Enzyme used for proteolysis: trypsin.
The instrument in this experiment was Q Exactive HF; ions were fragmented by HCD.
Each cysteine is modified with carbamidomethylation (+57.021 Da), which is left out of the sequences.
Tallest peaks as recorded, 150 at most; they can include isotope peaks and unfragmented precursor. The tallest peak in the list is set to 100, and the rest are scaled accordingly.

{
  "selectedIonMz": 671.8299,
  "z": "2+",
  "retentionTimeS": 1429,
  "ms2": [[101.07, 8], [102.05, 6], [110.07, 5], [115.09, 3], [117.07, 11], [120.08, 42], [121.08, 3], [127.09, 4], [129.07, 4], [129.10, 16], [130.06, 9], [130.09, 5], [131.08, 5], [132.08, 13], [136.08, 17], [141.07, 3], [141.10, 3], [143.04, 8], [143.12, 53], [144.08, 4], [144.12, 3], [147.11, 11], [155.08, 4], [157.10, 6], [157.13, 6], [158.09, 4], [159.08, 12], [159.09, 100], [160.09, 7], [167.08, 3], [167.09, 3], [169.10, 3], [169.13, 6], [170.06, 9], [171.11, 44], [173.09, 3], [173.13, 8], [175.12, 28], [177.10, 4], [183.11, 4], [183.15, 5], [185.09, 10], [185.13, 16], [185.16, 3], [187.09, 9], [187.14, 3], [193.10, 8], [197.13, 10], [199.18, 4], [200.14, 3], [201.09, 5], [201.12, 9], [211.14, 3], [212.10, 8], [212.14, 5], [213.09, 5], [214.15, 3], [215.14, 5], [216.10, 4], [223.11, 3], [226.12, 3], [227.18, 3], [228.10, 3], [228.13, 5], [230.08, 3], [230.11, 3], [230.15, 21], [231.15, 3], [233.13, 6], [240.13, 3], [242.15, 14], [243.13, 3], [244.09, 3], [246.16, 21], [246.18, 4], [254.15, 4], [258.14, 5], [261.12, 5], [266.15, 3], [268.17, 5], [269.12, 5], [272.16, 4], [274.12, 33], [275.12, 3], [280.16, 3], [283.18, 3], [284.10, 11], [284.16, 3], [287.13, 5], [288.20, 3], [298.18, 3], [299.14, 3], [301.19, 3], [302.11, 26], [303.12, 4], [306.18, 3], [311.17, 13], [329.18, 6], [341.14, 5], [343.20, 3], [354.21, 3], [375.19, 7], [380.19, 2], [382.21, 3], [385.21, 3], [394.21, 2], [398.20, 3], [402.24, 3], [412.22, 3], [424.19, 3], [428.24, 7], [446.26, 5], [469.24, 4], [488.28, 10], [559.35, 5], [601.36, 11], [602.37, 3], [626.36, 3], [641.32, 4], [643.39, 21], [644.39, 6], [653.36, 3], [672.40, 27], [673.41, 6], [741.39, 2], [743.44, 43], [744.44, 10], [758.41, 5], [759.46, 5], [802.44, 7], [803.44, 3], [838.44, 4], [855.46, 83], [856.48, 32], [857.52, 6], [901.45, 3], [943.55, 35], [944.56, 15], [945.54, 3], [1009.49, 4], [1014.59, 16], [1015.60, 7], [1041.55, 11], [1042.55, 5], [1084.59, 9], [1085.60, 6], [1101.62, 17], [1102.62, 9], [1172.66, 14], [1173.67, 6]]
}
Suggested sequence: DWWPDQLNLR 0.99
PTMs: none
Molecular formula: C62H87N17O17
Calculated monoisotopic mass: 1341.6466 Da
Mass error: -1.0 ppm
Order not fixed by the main ion series: D1-W2, Q6-L7
Assigned peaks: 175.12: y1; 288.20: y2; 402.24: y3; 643.39: y5; 758.41: y6; 855.46: y7; 428.24: y7^2+; 1041.55: y8; 302.11: b2; 158.09: y1-NH3; 385.21: y3-NH3; 626.36: y5-NH3; 741.39: y6-NH3; 838.44: y7-NH3; 284.10: b2-H2O; 274.12: a2; 341.14: internal-PDQ; 101.07: imm Q; 159.09: imm W; 160.09: imm W 13C; 275.12: a2 13C; 303.12: b2 13C; 644.39: y5 13C; 1042.55: y8 13C
Probably mixed in: GIASASLAAILEAR (2+, m/z 671.89): 171.11: b2; 242.15: b3; 246.16: y2; 329.18: b4; 488.28: y4; 601.36: y5; 672.40: y6; 743.44: y7; 943.55: y9; 1014.59: y10; 1101.62: y11; 1172.66: y12